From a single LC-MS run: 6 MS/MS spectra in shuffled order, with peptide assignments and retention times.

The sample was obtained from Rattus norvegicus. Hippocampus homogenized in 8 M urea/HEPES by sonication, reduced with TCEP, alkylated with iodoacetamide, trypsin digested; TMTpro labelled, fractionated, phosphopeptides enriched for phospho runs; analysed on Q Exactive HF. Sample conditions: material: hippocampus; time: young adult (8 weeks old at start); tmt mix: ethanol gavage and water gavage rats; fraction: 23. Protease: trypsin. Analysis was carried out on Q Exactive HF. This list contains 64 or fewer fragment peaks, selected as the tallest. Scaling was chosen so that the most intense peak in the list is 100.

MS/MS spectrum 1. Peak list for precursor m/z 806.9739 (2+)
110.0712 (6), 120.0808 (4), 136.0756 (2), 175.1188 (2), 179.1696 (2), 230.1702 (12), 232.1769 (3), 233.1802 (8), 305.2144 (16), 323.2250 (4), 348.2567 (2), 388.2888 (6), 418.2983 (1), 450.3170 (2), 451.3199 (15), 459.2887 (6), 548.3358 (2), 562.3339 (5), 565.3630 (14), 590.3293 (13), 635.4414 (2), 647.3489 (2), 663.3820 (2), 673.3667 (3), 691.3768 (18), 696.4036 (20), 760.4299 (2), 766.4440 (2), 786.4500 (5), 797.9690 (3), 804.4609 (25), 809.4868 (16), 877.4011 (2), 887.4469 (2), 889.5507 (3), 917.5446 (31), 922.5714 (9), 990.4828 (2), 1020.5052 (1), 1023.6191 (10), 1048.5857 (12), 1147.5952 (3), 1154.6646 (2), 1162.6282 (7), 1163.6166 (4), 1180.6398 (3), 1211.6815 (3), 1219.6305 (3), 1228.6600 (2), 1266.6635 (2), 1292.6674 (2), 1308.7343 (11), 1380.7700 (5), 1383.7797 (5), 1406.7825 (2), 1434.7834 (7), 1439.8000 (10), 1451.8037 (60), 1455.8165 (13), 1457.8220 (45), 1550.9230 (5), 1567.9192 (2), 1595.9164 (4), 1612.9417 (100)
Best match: [+304.2071]-PGMTLLMNK[+304.2071], probability 99%
Labelled peaks: {"whole tag": 305.2144, "y1": 451.3199, "b2": 459.2887, "y2-NH3": 548.3358, "a3": 562.3339, "y2": 565.3630, "b3": 590.3293, "a4": 663.3820, "b4-H2O": 673.3667, "b4": 691.3768, "y3": 696.4036, "b5-H2O": 786.4500, "precursor-H2O++": 797.9690, "b5": 804.4609, "y4": 809.4868, "a6": 889.5507, "b6": 917.5446, "y5": 922.5714, "y6": 1023.6191, "b7": 1048.5857, "y7": 1154.6646, "b8": 1162.6282, "y8": 1211.6815, "precursor": 1612.9417}
Recorded at 75.4 min

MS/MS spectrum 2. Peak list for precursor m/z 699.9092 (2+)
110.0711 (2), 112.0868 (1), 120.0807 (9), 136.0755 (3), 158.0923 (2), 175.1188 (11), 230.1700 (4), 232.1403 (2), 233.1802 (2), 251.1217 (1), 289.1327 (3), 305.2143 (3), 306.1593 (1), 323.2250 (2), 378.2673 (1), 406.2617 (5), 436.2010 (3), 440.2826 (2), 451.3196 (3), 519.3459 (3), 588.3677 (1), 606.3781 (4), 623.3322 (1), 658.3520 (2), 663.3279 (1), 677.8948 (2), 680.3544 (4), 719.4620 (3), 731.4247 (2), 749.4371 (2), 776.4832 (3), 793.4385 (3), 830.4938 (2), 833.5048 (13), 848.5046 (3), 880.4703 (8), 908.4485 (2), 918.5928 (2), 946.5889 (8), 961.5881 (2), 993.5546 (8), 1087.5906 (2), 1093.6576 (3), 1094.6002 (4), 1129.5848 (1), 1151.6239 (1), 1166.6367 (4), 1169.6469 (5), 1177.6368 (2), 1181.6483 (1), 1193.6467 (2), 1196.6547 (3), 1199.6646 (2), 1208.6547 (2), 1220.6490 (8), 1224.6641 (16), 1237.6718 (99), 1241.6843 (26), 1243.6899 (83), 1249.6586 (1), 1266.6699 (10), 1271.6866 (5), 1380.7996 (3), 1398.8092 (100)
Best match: [+304.2071]-TISIGGLFMR, probability 99%
Labelled peaks: {"R-NH3 immonium": 112.0868, "F immonium": 120.0807, "y1-NH3": 158.0923, "y1": 175.1188, "y2-NH3": 289.1327, "whole tag": 305.2143, "y2": 306.1593, "a1": 378.2673, "b1": 406.2617, "y3-NH3": 436.2010, "b2": 519.3459, "b3-H2O": 588.3677, "b3": 606.3781, "y5": 623.3322, "y6-NH3": 663.3279, "y6": 680.3544, "b4": 719.4620, "b5": 776.4832, "y7": 793.4385, "b6": 833.5048, "y8": 880.4703, "a7": 918.5928, "b7": 946.5889, "y9": 993.5546, "b8": 1093.6576, "precursor": 1398.8092}
Recorded at 86.0 min

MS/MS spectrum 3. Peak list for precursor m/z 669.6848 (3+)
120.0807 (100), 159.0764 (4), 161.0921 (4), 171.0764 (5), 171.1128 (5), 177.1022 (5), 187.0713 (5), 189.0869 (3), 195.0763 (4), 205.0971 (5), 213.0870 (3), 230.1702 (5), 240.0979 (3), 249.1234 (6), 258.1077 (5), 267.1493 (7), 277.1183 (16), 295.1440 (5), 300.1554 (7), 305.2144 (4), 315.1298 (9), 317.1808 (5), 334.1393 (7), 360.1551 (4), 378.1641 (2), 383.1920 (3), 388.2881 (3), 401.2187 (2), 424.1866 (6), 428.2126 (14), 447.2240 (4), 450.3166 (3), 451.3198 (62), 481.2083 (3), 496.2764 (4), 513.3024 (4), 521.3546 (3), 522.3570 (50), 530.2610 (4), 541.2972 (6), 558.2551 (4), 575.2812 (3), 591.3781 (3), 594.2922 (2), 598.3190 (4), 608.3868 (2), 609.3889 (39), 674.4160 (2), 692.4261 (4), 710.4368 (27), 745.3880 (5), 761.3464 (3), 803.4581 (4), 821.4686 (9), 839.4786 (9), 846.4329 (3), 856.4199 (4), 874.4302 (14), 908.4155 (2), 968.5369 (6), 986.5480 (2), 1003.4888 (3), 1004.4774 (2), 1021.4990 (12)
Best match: LGEQLGFEFFETSAK[+304.2071], probability 99%
Labelled peaks: {"F immonium": 120.0807, "internal SA": 159.0764, "internal TS-CO": 161.0921, "internal TS-H2O": 171.0764, "b2": 171.1128, "internal GF-CO": 177.1022, "internal GE": 187.0713, "internal TS": 189.0869, "internal GF": 205.0971, "internal EQ-H2O": 240.0979, "internal FE-CO": 249.1234, "internal EQ": 258.1077, "internal FF-CO": 267.1493, "internal FE": 277.1183, "internal FF": 295.1440, "b3": 300.1554, "whole tag": 305.2144, "internal GEQ": 315.1298, "internal GFE": 334.1393, "internal FET-H2O": 360.1551, "internal FET": 378.1641, "internal FEF": 424.1866, "b4": 428.2126, "internal LGFE": 447.2240, "y1": 451.3198, "internal GFEF": 481.2083, "a5": 513.3024, "y2": 522.3570, "b5": 541.2972, "y3-H2O": 591.3781, "b6": 598.3190, "y3": 609.3889, "y4-H2O": 692.4261, "y4": 710.4368, "b7": 745.3880, "y5-H2O": 821.4686, "y5": 839.4786, "a8": 846.4329, "b8-H2O": 856.4199, "b8": 874.4302, "y6-H2O": 968.5369, "y6": 986.5480, "b9-H2O": 1003.4888, "b9-NH3": 1004.4774, "b9": 1021.4990}
Recorded at 89.8 min

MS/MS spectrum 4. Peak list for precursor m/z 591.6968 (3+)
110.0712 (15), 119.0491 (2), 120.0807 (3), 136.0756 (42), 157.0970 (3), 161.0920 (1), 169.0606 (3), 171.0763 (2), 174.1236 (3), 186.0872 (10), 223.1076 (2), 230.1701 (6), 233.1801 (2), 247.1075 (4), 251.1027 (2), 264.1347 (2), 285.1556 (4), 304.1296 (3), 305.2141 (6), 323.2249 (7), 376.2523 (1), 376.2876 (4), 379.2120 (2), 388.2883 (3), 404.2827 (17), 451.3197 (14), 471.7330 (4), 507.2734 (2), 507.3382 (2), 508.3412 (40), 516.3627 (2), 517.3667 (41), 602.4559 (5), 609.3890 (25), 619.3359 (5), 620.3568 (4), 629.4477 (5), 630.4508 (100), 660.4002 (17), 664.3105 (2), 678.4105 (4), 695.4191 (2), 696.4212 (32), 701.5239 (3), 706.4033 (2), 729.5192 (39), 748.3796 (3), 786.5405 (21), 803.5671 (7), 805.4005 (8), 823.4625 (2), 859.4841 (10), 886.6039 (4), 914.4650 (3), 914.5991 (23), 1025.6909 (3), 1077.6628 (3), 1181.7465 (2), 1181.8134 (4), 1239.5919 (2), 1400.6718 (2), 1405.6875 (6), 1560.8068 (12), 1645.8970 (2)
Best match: [+304.2071]-VLLVGQYSTGK[+304.2071], probability 99%
Labelled peaks: {"Y immonium": 136.0756, "internal VG": 157.0970, "internal GQ": 186.0872, "internal YS-CO": 223.1076, "internal YS": 251.1027, "internal VGQ": 285.1556, "whole tag": 305.2141, "a1": 376.2876, "b1": 404.2827, "y1": 451.3197, "y2": 508.3412, "b2": 517.3667, "a3": 602.4559, "y3": 609.3890, "b3": 630.4508, "y4-H2O": 678.4105, "y4": 696.4212, "a4": 701.5239, "b4": 729.5192, "b5": 786.5405, "y5": 859.4841, "a6": 886.6039, "b6": 914.5991, "b7": 1077.6628}
Recorded at 71.6 min

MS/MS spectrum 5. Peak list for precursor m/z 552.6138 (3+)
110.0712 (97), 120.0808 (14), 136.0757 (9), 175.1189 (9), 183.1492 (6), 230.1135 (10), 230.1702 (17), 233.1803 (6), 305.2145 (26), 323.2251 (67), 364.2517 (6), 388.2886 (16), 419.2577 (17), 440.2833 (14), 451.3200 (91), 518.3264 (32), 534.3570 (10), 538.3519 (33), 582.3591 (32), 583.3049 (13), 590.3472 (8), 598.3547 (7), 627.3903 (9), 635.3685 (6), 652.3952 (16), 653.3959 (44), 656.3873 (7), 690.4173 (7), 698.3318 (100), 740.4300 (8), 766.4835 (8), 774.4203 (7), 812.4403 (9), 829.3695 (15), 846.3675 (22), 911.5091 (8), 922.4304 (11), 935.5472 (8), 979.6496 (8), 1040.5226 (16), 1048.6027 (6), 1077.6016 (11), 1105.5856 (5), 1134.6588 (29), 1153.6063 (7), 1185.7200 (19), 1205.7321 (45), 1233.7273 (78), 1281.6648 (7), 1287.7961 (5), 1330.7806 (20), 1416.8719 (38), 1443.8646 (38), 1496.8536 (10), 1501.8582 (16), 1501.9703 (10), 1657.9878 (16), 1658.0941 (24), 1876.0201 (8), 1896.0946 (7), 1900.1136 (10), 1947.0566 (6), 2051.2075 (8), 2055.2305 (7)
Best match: [+304.2071]-YDDM[+15.9949]ASAMK[+304.2071], probability 98%
Labelled peaks: {"Y immonium": 136.0757, "internal ASA": 230.1135, "whole tag": 305.2145, "a1": 440.2833, "y1": 451.3200, "y2": 582.3591, "b2": 583.3049, "y3": 653.3959, "b3": 698.3318, "y4": 740.4300}
Recorded at 45.5 min

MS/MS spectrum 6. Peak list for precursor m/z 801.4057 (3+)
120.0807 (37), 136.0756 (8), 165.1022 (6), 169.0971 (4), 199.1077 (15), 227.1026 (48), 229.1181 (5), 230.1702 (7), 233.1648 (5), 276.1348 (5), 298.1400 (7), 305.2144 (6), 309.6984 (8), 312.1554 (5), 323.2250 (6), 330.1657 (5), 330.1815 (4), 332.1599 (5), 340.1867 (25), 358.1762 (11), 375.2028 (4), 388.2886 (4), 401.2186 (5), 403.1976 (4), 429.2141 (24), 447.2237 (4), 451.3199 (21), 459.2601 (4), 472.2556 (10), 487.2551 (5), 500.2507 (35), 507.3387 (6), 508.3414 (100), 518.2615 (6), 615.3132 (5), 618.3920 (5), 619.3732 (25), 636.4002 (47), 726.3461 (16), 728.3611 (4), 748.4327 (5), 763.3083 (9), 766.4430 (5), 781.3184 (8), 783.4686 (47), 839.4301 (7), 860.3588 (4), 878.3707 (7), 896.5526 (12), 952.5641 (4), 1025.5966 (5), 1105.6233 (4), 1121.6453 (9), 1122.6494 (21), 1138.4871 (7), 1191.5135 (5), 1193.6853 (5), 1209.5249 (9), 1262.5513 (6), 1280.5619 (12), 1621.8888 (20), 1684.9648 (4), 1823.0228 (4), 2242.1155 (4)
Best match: LDTFC[+57.0215]GSPPYAAPELFQGK[+304.2071], probability 99%
Labelled peaks: {"F immonium": 120.0807, "Y immonium": 136.0756, "internal AP": 169.0971, "internal PE-CO": 199.1077, "internal PE": 227.1026, "b2": 229.1181, "internal FQ": 276.1348, "internal APE": 298.1400, "whole tag": 305.2144, "b3-H2O": 312.1554, "b3": 330.1657, "internal PYA": 332.1599, "internal PEL": 340.1867, "internal PPY": 358.1762, "internal PYAA": 403.1976, "internal PPYA": 429.2141, "y1": 451.3199, "internal PELF": 487.2551, "internal PPYAA": 500.2507, "y2": 508.3414, "internal ELFQ": 518.2615, "internal PELFQ": 615.3132, "y3-H2O": 618.3920, "y3-NH3": 619.3732, "y3": 636.4002, "b7-H2O": 763.3083, "y4-NH3": 766.4430, "b7": 781.3184, "y4": 783.4686, "b8-H2O": 860.3588, "b8": 878.3707, "y5": 896.5526, "y6": 1025.5966, "y7-NH3": 1105.6233, "y7": 1122.6494, "b10": 1138.4871, "b11-H2O": 1191.5135, "y8": 1193.6853, "b11": 1209.5249, "b12-H2O": 1262.5513, "b12": 1280.5619, "y12": 1621.8888}
Recorded at 83.4 min